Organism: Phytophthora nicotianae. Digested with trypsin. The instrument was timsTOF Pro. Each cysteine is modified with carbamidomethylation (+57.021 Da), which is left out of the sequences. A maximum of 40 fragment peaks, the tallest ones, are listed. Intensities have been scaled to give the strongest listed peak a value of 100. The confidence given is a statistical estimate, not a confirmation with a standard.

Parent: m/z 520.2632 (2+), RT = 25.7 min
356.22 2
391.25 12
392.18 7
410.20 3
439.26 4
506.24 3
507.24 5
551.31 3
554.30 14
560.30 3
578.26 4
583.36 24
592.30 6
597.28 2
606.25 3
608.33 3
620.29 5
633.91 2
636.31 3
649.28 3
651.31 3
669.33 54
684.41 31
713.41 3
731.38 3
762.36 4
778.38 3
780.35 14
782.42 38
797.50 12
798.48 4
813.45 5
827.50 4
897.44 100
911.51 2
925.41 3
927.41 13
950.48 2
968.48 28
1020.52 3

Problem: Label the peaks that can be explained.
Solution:
y4 554.30
b6 649.28
y5-H2O 651.31
y5 669.33
b7 762.36
y6 782.42
y7 897.44
y8-H2O 950.48
y8 968.48

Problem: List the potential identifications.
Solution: {"AADIDYLMK": "high"}